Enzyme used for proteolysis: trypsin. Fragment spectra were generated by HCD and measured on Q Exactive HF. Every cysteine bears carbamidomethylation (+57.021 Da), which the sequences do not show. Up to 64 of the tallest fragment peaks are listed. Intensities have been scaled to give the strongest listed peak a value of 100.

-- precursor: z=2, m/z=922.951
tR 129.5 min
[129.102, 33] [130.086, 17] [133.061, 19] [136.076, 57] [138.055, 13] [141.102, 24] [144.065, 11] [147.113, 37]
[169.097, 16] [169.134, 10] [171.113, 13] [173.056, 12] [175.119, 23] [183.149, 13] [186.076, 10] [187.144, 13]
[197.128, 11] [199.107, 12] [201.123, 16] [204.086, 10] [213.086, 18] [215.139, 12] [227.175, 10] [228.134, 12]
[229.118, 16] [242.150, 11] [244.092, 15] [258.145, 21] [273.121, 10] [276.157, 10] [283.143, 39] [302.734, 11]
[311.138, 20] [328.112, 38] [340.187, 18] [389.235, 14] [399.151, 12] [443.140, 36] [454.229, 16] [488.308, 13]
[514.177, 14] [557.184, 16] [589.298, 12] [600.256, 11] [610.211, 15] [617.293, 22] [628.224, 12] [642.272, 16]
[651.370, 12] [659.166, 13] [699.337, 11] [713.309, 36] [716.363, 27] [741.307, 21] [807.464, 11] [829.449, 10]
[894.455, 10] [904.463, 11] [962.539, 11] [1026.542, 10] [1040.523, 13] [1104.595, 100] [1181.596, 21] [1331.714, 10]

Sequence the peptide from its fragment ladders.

Neutral precursor mass: 1843.887 Da, from m/z 922.951 at charge 2+.

The y ions, taken from the C-terminus, build up from water plus a proton (19.018):
y1 147.113: +128.095 = K
y2 276.157: +129.044 = E
y3 389.235: +113.078 = L/I
y4 488.308: +99.073 = V
y5 651.370: +163.062 = Y
y7 894.455: +243.085 = a gap (could be D + Q, or E + N, or G + W, in either order)
y9 1104.595: +210.140 = a gap (could be L/I + P, in either order)
y? 1331.714: +227.119 = a gap (could be A + R, or L/I + N, or Q + V, in either order)
MH+ - last y ion: 513.18 = unidentified residues

b series read N-terminus first; origin at a proton (1.007):
b2 169.097: +168.090 = a gap (could be A + P, in either order)
b4 399.151: +230.054 = perhaps D + D
b5 514.177: +115.026 = D
b? 628.224: +114.047 = perhaps N, or G + G
b? 741.307: +113.083 = L/I

What the steps support is [gap 168.090][gap 230.054]D[gap 114.047]L[gap 210.140][gap 243.085]YVLEK; they leave the rest open. I and L are not distinguished.

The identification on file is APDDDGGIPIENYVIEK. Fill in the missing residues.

168.090 Da is AP, whose residues add up to 168.090.
230.054 Da is DD, whose residues add up to 230.054.
114.047 Da is GG, whose residues add up to 114.043.
210.140 Da is PI, whose residues add up to 210.137.
243.085 Da is EN, whose residues add up to 243.086.
Its calculated mass is 1843.884 Da, and the precursor gives 1843.887.

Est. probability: 0.99
Peaks accounted for: y1 at 147.11; y2 at 276.16; y3 at 389.24; y4 at 488.31; y5 at 651.37; y7 at 894.46; y9 at 1104.60; y12 at 1331.71; b2 at 169.10; b4 at 399.15; b5 at 514.18; b7 at 628.22; b8 at 741.31; y1-H2O at 129.10; y1-NH3 at 130.09; y2-H2O at 258.15; b7-H2O at 610.21; a2 at 141.10; a8 at 713.31; GGI internal at 228.13; PDD internal at 328.11; PIE internal at 340.19; PDDD internal at 443.14; PIEN internal at 454.23; PDDDGG internal at 557.18; PIENY internal at 617.29; PIENYV internal at 716.36; imm(Y) at 136.08